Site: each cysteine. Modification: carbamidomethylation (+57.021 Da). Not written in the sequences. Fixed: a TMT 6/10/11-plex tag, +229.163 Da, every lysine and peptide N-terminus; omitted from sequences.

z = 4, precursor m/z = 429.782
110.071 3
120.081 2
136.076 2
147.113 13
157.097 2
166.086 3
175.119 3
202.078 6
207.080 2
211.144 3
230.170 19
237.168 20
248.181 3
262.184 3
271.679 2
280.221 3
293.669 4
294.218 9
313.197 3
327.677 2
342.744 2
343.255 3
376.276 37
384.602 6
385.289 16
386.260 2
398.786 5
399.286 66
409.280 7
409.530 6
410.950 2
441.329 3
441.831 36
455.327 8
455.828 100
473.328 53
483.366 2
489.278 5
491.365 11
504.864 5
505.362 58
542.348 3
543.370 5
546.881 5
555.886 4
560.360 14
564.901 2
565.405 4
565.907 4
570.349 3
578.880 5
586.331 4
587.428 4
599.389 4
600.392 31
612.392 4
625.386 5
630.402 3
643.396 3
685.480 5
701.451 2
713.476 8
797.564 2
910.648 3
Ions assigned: [(211.144, "internal PL"), (230.170, "cleaved tag"), (237.168, "y2²⁺"), (271.679, "y3-H2O²⁺"), (294.218, "b1²⁺"), (342.744, "b2²⁺"), (376.276, "y1"), (399.286, "b3²⁺"), (455.828, "b4²⁺"), (473.328, "y2"), (505.362, "b5²⁺"), (542.348, "y3-H2O"), (560.360, "y3"), (578.880, "b6²⁺"), (587.428, "b1"), (643.396, "y4-CH4SO"), (797.564, "b3"), (910.648, "b4")]
Proposed peptide: KPLIVM(ox)SPK
How sure: 0.99
Calculated mass: 1715.0988 Da; Bonds covered: 8 of 8

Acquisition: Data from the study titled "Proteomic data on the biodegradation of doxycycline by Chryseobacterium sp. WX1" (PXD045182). The sample originates from Chryseobacterium sp. P567. Sample conditions: strain: WX1; material: cells; time: 24 h; medium: doxycycline degradation medium. Protein cleavage by trypsin. The peptide ions were fragmented by HCD; the mass spectrometer was Orbitrap Exploris 480.